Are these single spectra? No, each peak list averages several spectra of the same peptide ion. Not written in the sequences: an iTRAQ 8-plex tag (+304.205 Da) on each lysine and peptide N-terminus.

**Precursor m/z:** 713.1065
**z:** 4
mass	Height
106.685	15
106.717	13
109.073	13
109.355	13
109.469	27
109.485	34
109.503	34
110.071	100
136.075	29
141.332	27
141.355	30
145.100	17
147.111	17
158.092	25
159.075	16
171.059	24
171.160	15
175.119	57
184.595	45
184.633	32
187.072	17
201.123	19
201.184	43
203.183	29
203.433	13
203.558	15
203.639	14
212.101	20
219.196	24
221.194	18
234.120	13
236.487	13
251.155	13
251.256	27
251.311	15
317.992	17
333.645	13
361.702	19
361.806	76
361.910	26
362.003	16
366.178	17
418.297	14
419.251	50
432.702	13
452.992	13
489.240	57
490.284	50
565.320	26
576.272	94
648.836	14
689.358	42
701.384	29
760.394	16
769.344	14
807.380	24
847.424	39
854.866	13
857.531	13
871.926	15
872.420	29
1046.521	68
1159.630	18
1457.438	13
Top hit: NAPNMVDIHSTEEFLSALSGAGER
Posterior probability: 99%
Mods: only the fixed ones; Molecular formula: C114[13C]7H193N34[15N]O42S; Calculated monoisotopic mass: 2848.3968 Da; Protein match: Thioredoxin-like 2-2, chloroplastic (At4g29670, Q8LCT3); Protein positions: 101-124; Species: Arabidopsis thaliana
Interpreted peaks: 110.071 imm H | 158.092 y1-NH3 | 159.075 int. SA | 175.119 y1 | 187.072 int. GE | 201.123 int. LS | 212.101 int. PN | 366.178 int. DIH | 419.251 b1 | 489.240 y5 | 490.284 b2 | 576.272 y6 | 648.836 b9²⁺ | 689.358 y7 | 701.384 b4 | 760.394 y8 | 847.424 y9 | 871.926 b13²⁺ | 872.420 b13²⁺ isotope | 1046.521 b7

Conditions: The biological source of the sample is Arabidopsis thaliana. Precursors were fragmented using HCD.